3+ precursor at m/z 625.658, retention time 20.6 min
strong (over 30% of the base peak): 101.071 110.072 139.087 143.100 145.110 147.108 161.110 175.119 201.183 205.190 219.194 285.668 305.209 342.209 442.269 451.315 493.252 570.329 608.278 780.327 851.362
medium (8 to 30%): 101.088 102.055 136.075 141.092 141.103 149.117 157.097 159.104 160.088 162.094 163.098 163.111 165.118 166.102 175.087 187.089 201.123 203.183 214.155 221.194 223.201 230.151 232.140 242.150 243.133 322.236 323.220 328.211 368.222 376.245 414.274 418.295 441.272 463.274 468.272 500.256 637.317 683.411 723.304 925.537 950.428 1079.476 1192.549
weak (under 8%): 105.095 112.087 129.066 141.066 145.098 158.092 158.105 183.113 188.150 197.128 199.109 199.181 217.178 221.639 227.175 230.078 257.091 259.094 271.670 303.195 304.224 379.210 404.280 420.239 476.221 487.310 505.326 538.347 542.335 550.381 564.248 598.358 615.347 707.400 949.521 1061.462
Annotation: 101.07: imm(Q), 102.06: imm(E), 110.07: imm(H), 112.09: imm(R-NH3), 158.09: y1-NH3+, 175.12: y1+, 221.64: b1++, 232.14: y2+, 285.67: b2++, 305.21: cleaved tag, 342.21: b3++, 379.21: y3+, 414.27: a1+, 442.27: b1+, 463.27: b5++, 476.22: y4-NH3+, 493.25: y4+, 542.34: a2+, 570.33: b2+, 608.28: y5+, 683.41: b3+, 723.30: y6+, 780.33: y7+, 851.36: y8+, 925.54: b5+, 950.43: y9+, 1061.46: y10-H2O+, 1079.48: y10+, 1192.55: y11+
Sequence: [+304.2054]-HQIIEVAGDDNFGR
Assignment confidence: 99%
Modified residues: an iTRAQ 8-plex tag on the N-terminus
Formula: C74[13C]7H127N24[15N]O26
Monoisotopic mass: 1873.9589 Da
Matched intensity: 45%
Backbone bonds with an ion: 13 of 13
Precursor neutral mass: 1873.952 Da

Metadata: Sample species: Acanthochromis polyacanthus. The protease used was trypsin. Instrument for these spectra: Q Exactive HF.